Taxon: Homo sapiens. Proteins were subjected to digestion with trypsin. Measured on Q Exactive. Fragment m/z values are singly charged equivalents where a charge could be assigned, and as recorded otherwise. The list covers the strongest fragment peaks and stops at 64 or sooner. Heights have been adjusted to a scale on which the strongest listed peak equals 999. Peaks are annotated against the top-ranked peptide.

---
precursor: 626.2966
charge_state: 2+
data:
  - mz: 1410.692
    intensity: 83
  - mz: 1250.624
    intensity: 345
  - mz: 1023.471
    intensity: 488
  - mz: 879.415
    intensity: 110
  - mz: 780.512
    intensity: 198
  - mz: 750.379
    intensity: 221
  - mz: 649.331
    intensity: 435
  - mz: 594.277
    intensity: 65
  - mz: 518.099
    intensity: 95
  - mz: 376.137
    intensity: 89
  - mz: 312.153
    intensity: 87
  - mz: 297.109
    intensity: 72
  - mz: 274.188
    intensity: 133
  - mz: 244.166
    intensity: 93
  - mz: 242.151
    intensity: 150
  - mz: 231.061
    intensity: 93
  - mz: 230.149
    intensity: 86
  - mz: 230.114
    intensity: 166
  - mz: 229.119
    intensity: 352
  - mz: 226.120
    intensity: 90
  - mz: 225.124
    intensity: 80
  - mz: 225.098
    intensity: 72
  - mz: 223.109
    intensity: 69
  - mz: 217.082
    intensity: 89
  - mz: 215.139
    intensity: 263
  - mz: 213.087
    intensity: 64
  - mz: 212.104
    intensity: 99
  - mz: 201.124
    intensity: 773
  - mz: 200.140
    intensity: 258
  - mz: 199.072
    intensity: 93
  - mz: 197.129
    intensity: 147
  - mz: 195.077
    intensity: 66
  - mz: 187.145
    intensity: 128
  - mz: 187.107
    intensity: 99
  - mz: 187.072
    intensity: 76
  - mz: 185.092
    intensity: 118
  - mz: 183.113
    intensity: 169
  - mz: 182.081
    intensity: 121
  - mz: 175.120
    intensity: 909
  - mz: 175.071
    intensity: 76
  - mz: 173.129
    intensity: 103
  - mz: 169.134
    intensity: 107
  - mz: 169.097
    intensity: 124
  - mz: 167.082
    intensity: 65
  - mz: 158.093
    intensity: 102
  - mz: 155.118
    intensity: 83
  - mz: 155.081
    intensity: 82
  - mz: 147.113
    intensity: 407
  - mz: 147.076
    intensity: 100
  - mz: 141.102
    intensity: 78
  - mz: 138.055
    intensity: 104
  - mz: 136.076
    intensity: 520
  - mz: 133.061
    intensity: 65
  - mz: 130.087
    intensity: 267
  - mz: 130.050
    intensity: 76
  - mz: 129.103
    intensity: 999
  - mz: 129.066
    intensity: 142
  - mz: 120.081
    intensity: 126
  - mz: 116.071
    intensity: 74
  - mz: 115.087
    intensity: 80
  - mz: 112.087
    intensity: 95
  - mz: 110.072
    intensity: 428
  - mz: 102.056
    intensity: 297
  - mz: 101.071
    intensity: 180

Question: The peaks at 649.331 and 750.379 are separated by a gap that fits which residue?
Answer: Gap: 101.048 | Match: threonine (T) | Residue mass: 101.048

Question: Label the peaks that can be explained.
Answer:
m/z 102.056: imm(E)
m/z 112.087: imm(R-NH3)
m/z 136.076: imm(Y)
m/z 158.093: y1-NH3
m/z 175.120: y1
m/z 201.124: a2
m/z 229.119: b2
m/z 649.331: y5
m/z 750.379: y6
m/z 879.415: y7
m/z 1023.471: y9

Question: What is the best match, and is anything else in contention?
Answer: VEGSETPYVDR (0.99)

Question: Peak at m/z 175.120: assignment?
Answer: mz=175.120; ion=y1; description=the last residue (R), charge 1+

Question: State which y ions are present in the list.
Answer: y1, y5, y6, y7 and y9.